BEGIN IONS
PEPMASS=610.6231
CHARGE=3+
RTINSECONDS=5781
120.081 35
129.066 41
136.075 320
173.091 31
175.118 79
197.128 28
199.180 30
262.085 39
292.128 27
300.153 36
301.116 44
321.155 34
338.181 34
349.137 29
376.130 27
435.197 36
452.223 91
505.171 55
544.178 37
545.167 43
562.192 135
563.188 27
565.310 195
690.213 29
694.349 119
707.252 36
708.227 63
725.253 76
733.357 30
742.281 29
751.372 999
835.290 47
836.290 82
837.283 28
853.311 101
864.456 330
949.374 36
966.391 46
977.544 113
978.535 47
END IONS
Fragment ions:
136.075,imm. Y
175.118,y1+
262.085,b2+
292.128,int(YQ)
300.153,int(LGE)
321.155,y2-NH3+
338.181,y2+
376.130,b3+
435.197,y3-NH3+
452.223,y3+
505.171,b4+
544.178,b5-H2O+
545.167,b5-NH3+
562.192,b5+
565.310,y4+
694.349,y5+
707.252,b6-H2O+
708.227,b6-NH3+
725.253,b6+
733.357,y6-H2O+
751.372,y6+
835.290,b7-H2O+
836.290,b7-NH3+
853.311,b7+
864.456,y7+
949.374,b8-NH3+
966.391,b8+
977.544,y8+
Leading candidate: TC(cam)NEGYQLLGEINYR
Confidence: 99%
Modified residues: carbamidomethylation on C2 | Formula: C78H120N22O27S | Error: +3.3 ppm | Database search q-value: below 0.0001 | Source protein: Complement factor H (CFH, P08603) | Residues: 113-127 | Organism: Homo sapiens | Observed mass: 1828.847 Da | Order taken from the database: T1-C2

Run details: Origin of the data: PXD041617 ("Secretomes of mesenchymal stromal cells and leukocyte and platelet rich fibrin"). The specimen is from Homo sapiens. Digestion was done with trypsin. MS/MS on LTQ Orbitrap Elite, fragmentation by HCD.